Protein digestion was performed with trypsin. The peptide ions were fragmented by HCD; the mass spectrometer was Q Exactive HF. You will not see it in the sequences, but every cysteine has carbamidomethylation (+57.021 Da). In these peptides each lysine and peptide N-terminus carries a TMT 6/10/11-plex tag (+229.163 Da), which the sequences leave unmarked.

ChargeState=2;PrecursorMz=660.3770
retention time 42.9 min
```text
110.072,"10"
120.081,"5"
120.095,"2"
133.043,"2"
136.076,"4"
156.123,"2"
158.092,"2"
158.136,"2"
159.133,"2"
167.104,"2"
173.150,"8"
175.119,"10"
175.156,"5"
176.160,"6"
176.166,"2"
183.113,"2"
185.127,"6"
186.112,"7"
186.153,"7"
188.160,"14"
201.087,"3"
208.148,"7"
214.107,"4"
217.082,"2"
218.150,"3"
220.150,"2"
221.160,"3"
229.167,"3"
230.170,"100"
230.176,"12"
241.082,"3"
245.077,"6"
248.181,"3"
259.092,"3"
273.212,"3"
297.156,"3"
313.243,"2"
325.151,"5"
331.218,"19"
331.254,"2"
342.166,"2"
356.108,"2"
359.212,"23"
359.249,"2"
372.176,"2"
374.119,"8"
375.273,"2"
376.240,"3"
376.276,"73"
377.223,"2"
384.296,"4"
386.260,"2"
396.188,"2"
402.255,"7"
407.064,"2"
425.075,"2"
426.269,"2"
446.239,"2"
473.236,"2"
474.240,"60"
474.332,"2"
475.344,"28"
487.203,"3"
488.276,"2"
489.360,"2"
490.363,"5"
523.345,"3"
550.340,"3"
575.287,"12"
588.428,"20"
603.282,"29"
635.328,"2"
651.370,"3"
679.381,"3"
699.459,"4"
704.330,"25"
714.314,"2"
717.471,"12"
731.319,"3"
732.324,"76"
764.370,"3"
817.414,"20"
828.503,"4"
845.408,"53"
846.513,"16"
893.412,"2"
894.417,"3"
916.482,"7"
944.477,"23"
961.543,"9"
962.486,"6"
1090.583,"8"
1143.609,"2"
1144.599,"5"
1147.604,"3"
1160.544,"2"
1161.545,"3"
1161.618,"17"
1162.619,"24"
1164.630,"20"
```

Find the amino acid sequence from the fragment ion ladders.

The precursor ion (m/z 660.3770, charge 2+) has a neutral mass of 1318.739 Da.

y fragments, read from the C-terminus, starting with one water and one proton (19.018):
y1 376.276: +357.258 = K(+229.16)
y2 475.344: +99.068 = V
y3 588.428: +113.084 = L/I
y4 717.471: +129.043 = E
y5 846.513: +129.042 = E
y6 961.543: +115.030 = D
The last y ion falls 358.20 short of MH+, which corresponds to E with the terminal +229.16

Start at 1.007 (a proton) and follow the b series from the N-terminus:
b1 359.212: +358.205 = E with the terminal +229.16
b2 474.240: +115.028 = D
b3 603.282: +129.042 = E
b4 732.324: +129.042 = E
b5 845.408: +113.084 = L/I
b6 944.477: +99.069 = V
Between the last b ion and the whole peptide (MH+ - H2O): 357.26 = K(+229.16)

The peptide in the match is EDEELVK, at 1318.739 Da by calculation. Telling L from I takes more than these masses.

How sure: high
Ion assignments: intact tag 230.170; b4 732.324; y1 376.276; b2 474.240; b5 845.408; b3 603.282; y2 475.344; a4 704.330; b6 944.477; b1 359.212; y3 588.428; a5 817.414; a1 331.218; y5 846.513; a3 575.287; y4 717.471; y6 961.543; int(DEE) 374.119; a6 916.482; int(DE) 245.077; y4-18 699.459; y5-18 828.503; precursor-18^2 651.370; int(EE-18) 241.082; int(EE) 259.092; int(DEEL) 487.203; int(DE-28) 217.082; y1-17 359.249; int(DEE-18) 356.108; b4-18 714.314; int(EEL) 372.176